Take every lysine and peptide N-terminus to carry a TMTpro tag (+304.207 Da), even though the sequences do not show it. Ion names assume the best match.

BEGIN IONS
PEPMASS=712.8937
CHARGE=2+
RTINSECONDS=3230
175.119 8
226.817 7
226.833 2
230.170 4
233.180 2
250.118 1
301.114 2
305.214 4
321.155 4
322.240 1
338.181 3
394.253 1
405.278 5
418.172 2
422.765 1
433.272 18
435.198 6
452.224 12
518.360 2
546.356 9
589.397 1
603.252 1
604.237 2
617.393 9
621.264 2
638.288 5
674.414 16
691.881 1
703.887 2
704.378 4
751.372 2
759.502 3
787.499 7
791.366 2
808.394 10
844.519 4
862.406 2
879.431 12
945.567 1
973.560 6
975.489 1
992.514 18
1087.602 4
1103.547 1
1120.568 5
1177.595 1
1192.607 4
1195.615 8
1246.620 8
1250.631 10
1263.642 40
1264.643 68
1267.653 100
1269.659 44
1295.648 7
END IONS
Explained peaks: 175.119 y1 | 301.114 int(GEN) | 305.214 intact tag | 321.155 y2-NH3 | 338.181 y2 | 405.278 a1 | 433.272 b1 | 435.198 y3-NH3 | 452.224 y3 | 518.360 a2 | 546.356 b2 | 589.397 a3 | 617.393 b3 | 621.264 y5-NH3 | 638.288 y5 | 674.414 b4 | 703.887 precursor-H2O 2+ | 704.378 precursor-NH3 2+ | 751.372 y6 | 759.502 a5 | 787.499 b5 | 791.366 y7-NH3 | 808.394 y7 | 844.519 b6 | 862.406 y8-NH3 | 879.431 y8 | 945.567 a7 | 973.560 b7 | 975.489 y9-NH3 | 992.514 y9 | 1087.602 b8
Rank 1: QLAGIGENYR
Chance of being right: 99%
Theoretical neutral mass: 1423.7744 Da | Error: -1.1 ppm | Intensity explained: 36% | Bond coverage: 9 of 9 | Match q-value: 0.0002 | Source protein: Uncharacterized protein (Bd3701, Q6MH57) | Order not fixed by the main ion series: none

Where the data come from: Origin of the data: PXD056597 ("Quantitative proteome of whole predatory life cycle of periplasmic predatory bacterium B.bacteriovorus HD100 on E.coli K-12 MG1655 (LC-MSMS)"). Sample origin: Bdellovibrio bacteriovorus HD100. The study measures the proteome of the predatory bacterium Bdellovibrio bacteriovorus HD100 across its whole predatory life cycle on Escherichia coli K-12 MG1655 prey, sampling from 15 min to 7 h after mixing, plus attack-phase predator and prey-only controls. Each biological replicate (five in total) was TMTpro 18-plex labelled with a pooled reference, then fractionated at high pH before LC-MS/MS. Conditions of this sample: strain: HD100 and K-12 MG1655; material: cell pellet; genotype: wild type; medium: Ca/HEPES buffer. Peptides were generated by digestion with trypsin. Data were collected on Orbitrap Fusion Lumos.